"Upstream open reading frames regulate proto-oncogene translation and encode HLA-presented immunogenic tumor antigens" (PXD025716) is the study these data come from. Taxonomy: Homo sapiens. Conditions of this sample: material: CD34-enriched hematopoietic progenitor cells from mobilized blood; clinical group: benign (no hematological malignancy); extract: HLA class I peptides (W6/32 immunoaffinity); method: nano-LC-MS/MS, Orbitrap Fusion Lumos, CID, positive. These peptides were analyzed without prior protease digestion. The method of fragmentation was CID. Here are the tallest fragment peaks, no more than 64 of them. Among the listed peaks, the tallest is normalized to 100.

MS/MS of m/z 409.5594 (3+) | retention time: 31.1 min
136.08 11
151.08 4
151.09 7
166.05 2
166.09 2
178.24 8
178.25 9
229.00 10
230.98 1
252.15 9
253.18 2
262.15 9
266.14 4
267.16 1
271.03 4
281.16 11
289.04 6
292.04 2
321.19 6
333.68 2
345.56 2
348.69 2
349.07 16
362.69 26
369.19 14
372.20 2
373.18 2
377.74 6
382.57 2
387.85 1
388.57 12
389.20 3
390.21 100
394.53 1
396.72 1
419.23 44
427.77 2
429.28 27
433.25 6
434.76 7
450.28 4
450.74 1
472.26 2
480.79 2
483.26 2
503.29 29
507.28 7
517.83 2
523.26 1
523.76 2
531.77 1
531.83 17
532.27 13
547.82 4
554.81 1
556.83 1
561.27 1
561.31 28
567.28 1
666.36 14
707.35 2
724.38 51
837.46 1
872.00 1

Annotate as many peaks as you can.
y2 (262.15) | y3 (390.21) | y4 (503.29) | y4(2+) (252.15) | y5 (666.36) | y5(2+) (333.68) | b3 (433.25) | b4 (561.31) | b4(2+) (281.16) | b5 (724.38) | b5(2+) (362.69) | b6 (837.46) | b6(2+) (419.23) | b7(2+) (483.26) | y3-18 (372.20) | y3-17 (373.18) | y6-17(2+) (389.20) | b5-17 (707.35) | Y immonium (136.08)

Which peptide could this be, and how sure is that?
RIYQYIQSR
How sure: 0.99

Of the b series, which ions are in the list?
b3, b4, b5, b6 and b7.

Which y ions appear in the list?
y2, y3, y4 and y5.

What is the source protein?
Dual specificity tyrosine-phosphorylation-regulated kinase 1A (DYRK1A, Q13627), residues 317 to 325 (not unique: other genes encoding it, 1).